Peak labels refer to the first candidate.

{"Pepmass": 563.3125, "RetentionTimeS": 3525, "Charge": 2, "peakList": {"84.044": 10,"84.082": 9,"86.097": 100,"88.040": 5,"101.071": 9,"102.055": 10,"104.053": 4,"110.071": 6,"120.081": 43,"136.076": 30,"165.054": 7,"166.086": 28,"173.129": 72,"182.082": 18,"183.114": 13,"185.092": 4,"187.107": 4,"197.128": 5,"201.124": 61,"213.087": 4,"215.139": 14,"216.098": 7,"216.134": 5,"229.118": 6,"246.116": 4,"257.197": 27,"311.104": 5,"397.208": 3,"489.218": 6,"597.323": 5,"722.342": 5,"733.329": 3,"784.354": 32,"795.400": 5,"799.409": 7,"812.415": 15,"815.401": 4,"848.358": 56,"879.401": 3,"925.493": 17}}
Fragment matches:
mz,ion
182.082,y1
397.208,y3
597.323,y5
812.415,y7
925.493,y8
201.124,b2
183.114,b2-H2O
173.129,a2
216.098,SQ internal
216.134,SK internal
84.044,immonium Q-NH3
84.082,immonium K-NH3
86.097,immonium L/I
101.071,immonium Q
136.076,immonium Y
Best match: TVISQSLSKY
Confidence: very high, 99%
Monoisotopic mass: 1124.6077 Da
Precursor error: +2.4 ppm
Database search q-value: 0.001
Protein: V-type proton ATPase catalytic subunit A (ATP6V1A, P38606)

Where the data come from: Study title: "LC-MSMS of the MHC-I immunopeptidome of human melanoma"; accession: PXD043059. The sample is from Homo sapiens. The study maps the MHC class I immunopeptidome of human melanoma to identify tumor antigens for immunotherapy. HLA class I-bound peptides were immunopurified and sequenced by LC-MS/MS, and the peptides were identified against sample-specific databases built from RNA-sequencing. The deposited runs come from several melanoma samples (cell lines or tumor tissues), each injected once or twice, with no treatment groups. The sample: extract: MHC class I immunoprecipitated peptides. The analysis was done without digesting the sample with a protease. What were the spectra measured on? orbitrap.